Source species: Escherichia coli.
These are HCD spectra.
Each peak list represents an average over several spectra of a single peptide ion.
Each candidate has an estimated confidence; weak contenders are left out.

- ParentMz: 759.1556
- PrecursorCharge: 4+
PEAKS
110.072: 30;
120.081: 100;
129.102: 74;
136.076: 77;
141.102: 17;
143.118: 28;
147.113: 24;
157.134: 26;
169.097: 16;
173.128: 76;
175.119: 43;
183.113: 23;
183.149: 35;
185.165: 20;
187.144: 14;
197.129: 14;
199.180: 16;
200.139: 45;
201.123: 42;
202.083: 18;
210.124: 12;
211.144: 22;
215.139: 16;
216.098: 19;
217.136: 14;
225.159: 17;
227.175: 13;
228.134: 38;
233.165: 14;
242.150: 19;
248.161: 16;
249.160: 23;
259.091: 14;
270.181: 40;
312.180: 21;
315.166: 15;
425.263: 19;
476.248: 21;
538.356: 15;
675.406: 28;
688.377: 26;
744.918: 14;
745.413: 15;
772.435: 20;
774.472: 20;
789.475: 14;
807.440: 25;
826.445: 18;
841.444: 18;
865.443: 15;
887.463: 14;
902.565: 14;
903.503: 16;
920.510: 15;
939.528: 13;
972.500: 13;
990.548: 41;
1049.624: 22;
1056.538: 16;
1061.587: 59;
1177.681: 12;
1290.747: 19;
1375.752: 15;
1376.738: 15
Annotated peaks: {"175.119": "y1 +R", "312.180": "y2 +H", "425.263": "y3 +I", "675.406": "y5 +HL", "774.472": "y6 +V", "990.548": "y8 +SE", "1061.587": "y9 +A", "1375.752": "y12 +SNI", "688.377": "y12 2+", "744.918": "y13 2+ +L", "826.445": "y14 2+ +Y", "865.443": "y24 3+", "270.181": "b3 +VAV", "841.444": "b10", "143.118": "a2", "228.134": "int. IGG", "315.166": "int. LSN", "110.072": "imm H", "136.076": "imm Y", "745.413": "y13 2+ 13C", "1376.738": "y12 13C"}
Assignment: VAVIGGGN[Deamidated]TAVEEALYLSNIASEVHLIHR, confident
Calculated monoisotopic mass: 3032.5931 Da
Protein: Thioredoxin reductase (trxB, P0A9P4)
Residues the ladder does not order: V1-V3, I4-G5, G6-A10, V11-L15, S18-I20, S22-E23, H25-L26